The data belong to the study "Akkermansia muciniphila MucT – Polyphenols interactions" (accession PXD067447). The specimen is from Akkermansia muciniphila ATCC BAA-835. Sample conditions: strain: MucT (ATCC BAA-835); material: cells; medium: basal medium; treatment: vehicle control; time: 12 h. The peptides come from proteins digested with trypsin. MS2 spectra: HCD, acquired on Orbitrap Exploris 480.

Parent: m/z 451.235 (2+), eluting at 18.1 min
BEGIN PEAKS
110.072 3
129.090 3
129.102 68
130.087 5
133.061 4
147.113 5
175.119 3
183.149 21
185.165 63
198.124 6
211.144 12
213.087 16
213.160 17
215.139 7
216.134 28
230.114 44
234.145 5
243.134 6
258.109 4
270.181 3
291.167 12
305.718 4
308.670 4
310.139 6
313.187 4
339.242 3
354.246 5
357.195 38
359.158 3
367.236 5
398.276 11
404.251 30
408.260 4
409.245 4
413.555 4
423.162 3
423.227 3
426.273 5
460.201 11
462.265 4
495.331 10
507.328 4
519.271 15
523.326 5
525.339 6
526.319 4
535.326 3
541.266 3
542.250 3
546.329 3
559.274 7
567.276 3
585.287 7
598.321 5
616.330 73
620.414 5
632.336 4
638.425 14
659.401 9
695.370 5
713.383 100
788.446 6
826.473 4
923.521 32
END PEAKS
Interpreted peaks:
mz,ion
133.061,y1
230.114,y2
460.201,b4
559.274,b5
213.087,y2-NH3
541.266,b5-H2O
542.250,b5-NH3
Peptide: TTEQVIPN
Reliability: good, 90%
Mods: none; Molecular formula: C38H64N10O15; Theoretical neutral mass: 900.4553 Da; Bond coverage: 4 of 7; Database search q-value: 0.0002; Order not shown by the fragments: T1-Q4
Looks chimeric with: LVSKPLPPDLGSK, 3+, precursor 450.94. Ions: y1 147.113, b2 213.160, y2 234.145, y3 291.167, y4 404.251, b5 525.339, y6 616.330, b6 638.425, y7 713.383, y8 826.473, y9 923.521